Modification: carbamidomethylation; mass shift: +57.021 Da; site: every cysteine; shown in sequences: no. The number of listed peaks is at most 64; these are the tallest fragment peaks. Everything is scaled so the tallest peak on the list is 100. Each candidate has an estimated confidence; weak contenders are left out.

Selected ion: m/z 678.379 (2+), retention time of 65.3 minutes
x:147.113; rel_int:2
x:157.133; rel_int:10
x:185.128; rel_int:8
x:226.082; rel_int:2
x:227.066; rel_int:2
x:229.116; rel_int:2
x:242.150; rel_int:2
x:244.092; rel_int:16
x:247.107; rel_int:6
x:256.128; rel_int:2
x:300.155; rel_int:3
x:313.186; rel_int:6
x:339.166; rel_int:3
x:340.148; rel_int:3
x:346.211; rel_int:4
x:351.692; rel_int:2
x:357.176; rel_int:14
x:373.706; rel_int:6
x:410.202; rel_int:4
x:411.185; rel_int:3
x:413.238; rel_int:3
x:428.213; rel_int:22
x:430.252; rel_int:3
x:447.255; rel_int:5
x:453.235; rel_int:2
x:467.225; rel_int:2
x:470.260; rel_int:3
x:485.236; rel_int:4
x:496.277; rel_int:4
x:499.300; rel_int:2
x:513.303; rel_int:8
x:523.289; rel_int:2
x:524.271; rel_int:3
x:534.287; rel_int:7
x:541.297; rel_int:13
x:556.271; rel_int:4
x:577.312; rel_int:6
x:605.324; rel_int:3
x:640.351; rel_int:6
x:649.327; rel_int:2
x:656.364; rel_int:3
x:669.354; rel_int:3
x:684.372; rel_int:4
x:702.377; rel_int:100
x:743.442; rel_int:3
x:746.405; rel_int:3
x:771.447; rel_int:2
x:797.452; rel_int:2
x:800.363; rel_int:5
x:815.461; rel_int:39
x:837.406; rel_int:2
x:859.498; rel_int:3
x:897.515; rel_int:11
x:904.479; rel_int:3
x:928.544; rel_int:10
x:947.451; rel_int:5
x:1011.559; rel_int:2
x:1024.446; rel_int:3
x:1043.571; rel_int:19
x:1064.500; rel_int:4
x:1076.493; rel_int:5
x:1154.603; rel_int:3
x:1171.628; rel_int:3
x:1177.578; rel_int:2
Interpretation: ALQN[Deamidated]IIPASTGAAK (confidence 99%)
Mods: deamidation on N4
Elemental formula: C59H102N16O20
Calculated monoisotopic mass: 1354.7456 Da
Intensity explained: 74%
From protein: Glyceraldehyde-3-phosphate dehydrogenase (GAPDH, P04406)
Location: 202-215
Observed mass: 1354.743 Da
Residues the ladder does not order: A1-L2, G11-A13
Fragment assignments: y8 (702.38), y9 (815.46), b4 (428.21), y11 (1043.57), int. QN[Deamidated] (244.09), int. LQN[Deamidated] (357.18), b5 (541.30), a2 (157.13), y10 (928.54), a5 (513.30), b2 (185.13), y6 (534.29), y12-18^2 (577.31), b3 (313.19), y5 (447.26), b4-18 (410.20), int. PASTGA (485.24), y8-18 (684.37), y4 (346.21), y12-17 (1154.60), y7 (605.32), y12 (1171.63), int. LQN[Deamidated]I (470.26), b4-17 (411.19), b5-17 (524.27), int. N[Deamidated]I (229.12), b5-18 (523.29), int. LQ (242.15), y1 (147.11), y8^2 (351.69), int. PAS (256.13), y9-18 (797.45)

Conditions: Organism(s): Homo sapiens. Sample details: strain: NB4; material: cells; medium: RPMI-1640; method: label-free nanoLC-MS/MS, Q Exactive, Top10 HCD. Precursors were fragmented using HCD.